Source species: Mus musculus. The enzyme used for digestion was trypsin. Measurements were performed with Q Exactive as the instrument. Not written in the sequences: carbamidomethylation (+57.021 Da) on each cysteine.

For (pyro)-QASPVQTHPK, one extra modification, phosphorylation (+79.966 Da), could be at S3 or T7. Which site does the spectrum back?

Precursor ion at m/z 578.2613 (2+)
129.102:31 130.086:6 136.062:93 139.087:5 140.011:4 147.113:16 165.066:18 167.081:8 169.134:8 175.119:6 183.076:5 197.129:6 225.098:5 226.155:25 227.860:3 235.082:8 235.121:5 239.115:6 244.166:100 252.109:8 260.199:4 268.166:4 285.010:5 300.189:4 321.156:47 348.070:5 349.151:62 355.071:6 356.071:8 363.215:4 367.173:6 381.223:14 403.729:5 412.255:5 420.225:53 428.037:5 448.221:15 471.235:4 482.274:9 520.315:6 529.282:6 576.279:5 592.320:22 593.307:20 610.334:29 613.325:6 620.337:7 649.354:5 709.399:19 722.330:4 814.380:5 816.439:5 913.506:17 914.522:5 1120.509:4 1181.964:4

When tested against y4 at 482.274, y5 at 610.334 and y6 at 709.399, the placement at S3 holds and the placement at T7 does not. Modification site S3, peptide (pyro)-QAS(ph)PVQTHPK.

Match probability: 0.99
Peak identities: 129.102: y1-H2O, 130.086: y1-NH3, 147.113: y1, 165.066: b2-H2O, 169.134: int(PV-CO), 183.076: b2, 197.129: int(PV), 226.155: y2-H2O, 235.121: int(HP), 239.115: int(TH), 244.166: y2, 349.151: b4-H3PO4, 363.215: y3-H2O, 367.173: int(QTH), 381.223: y3, 403.729: y7++, 448.221: b5-H3PO4, 482.274: y4, 529.282: p-H3PO4++, 576.279: b6-H3PO4, 592.320: y5-H2O, 593.307: y5-NH3, 610.334: y5, 709.399: y6, 814.380: b8-H3PO4